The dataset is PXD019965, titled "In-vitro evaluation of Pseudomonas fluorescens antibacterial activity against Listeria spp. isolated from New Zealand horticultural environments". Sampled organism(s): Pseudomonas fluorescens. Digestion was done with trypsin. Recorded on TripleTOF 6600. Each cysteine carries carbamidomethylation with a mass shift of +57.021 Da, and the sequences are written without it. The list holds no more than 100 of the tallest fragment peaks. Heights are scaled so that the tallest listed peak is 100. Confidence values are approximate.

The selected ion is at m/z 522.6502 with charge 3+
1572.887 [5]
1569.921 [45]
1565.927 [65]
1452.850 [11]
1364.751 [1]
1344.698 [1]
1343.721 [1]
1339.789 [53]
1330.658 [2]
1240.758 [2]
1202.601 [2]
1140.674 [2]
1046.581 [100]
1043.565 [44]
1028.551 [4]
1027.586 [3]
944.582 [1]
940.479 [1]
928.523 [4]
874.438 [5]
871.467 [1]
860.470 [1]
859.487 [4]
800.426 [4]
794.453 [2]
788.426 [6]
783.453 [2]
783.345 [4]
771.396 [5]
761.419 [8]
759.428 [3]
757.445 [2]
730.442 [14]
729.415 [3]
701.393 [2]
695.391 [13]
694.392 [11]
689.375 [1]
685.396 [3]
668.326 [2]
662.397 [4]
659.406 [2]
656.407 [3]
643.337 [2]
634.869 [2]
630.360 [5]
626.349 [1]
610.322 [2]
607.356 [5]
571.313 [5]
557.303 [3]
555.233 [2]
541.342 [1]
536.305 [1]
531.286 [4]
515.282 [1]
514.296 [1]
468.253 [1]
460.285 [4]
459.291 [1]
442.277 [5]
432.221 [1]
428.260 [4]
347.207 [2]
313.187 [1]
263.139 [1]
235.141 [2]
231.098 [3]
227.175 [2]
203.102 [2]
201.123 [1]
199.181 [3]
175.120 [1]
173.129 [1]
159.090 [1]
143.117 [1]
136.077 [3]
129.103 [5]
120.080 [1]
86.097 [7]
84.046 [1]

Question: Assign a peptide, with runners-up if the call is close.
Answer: ILAQLVKDKDIGPR
Confidence: 0.99
Alternative assignments: none in contention

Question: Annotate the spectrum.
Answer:
y1 175.120
y4 442.277
y5 557.303
y6 685.396
y7 800.426
y8 928.523
y9 1027.586
y9(2+) 514.296
y10 1140.674
y11(2+) 634.869
y13 1452.850
b2 227.175
a2 199.181
precursor 1565.927
immonium L/I 86.097